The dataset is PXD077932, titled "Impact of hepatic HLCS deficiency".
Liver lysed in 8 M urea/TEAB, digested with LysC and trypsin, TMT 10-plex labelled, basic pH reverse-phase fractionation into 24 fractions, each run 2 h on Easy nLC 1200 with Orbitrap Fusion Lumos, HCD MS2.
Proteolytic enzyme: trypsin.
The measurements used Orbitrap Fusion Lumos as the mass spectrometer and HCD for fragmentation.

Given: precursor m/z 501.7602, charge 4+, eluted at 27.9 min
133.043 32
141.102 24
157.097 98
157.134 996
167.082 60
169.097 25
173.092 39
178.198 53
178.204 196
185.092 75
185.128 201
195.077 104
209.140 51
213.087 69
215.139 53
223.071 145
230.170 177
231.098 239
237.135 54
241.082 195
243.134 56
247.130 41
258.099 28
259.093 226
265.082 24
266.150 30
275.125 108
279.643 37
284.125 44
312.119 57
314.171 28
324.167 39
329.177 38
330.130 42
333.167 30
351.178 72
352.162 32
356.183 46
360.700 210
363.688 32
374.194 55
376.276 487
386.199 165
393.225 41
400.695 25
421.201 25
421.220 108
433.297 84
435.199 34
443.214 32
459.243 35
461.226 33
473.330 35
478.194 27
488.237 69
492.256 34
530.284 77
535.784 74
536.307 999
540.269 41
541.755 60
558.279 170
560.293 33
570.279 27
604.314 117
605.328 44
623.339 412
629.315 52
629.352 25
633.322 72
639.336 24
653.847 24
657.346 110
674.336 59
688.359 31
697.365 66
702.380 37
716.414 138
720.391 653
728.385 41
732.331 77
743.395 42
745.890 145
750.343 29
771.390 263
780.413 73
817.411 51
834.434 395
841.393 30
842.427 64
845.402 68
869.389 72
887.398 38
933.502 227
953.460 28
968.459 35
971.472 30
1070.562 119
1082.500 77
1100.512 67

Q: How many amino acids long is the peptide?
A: Its length is 16 residues.

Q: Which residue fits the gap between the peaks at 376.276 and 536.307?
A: Gap of 160.031 observed, consistent with residue mass 160.031 for cysteine (C) with carbamidomethylation.

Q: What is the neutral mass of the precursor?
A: Neutral mass: 2003.012 Da; formula: (m/z − 1.00728) × 4.

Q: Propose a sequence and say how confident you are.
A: AIEEAPSVHHVNPSC[+57.0215]K[+229.1629] (prob. 0.99)

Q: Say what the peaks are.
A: [(133.04, "immonium C(cam)"), (141.10, "internal AP-CO"), (157.10, "internal PS-CO"), (157.13, "a2"), (167.08, "internal PS-H2O"), (169.10, "internal AP"), (185.09, "internal PS"), (185.13, "b2"), (209.14, "internal VH-CO"), (215.14, "internal IE-CO"), (230.17, "whole tag"), (231.10, "internal EE-CO"), (237.14, "internal VH"), (241.08, "internal EE-H2O"), (243.13, "internal IE"), (247.13, "internal HH-CO"), (259.09, "internal EE"), (275.13, "internal HH"), (312.12, "internal EEA-H2O"), (314.17, "b3"), (324.17, "internal SVH"), (330.13, "internal EEA"), (351.18, "internal HVN"), (360.70, "y4^2+"), (374.19, "internal VHH"), (376.28, "y1"), (421.22, "internal PSVH"), (443.21, "b4"), (461.23, "internal SVHH"), (488.24, "internal HHVN"), (535.78, "y7^2+"), (536.31, "y2"), (558.28, "internal PSVHH"), (604.31, "y8^2+"), (605.33, "y3-H2O"), (623.34, "y3"), (653.85, "y9^2+"), (657.35, "internal PSVHHV"), (688.36, "y10-H2O^2+"), (697.37, "y10^2+"), (702.38, "y4-H2O"), (720.39, "y4"), (745.89, "y11^2+"), (817.41, "y5-NH3"), (834.43, "y5"), (933.50, "y6"), (1070.56, "y7")]

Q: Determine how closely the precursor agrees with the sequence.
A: Theoretical m/z = 501.7597, thus error = +1.0 ppm.

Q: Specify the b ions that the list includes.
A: b2, b3 and b4.

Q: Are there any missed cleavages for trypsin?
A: Count: 0.